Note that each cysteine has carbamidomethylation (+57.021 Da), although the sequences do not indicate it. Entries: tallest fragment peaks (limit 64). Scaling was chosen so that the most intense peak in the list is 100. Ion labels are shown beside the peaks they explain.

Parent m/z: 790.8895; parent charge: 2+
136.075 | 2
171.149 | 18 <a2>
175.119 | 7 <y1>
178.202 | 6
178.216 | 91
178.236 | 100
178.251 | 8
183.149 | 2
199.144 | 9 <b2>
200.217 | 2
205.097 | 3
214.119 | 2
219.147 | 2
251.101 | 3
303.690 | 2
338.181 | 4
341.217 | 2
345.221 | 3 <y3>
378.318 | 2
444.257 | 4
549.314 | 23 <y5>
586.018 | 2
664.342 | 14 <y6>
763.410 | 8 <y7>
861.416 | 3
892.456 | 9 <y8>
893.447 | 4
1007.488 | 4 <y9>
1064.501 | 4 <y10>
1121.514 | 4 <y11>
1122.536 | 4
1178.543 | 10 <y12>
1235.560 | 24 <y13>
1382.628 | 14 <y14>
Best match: VVFGGGGDEVDGFGIR
Probability: 0.99
Other contenders: none close
Modifications: none; Molecular formula: C70H105N19O23; Monoisotopic mass: 1579.7631 Da; Intensity explained: 38%; Backbone bonds with an ion: 12 of 15; From protein: Small ribosomal subunit protein uS9m (RPS9M, Q8L6Z4); Taxon: Arabidopsis thaliana; Observed mass: 1579.764 Da

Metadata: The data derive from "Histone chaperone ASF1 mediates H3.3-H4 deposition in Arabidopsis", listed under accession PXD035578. The sample derives from Arabidopsis thaliana. Experimental condition: strain: Col-0; method: IP-MS, 140 min gradient, Orbitrap. The protease used was trypsin. Fragmentation | HCD.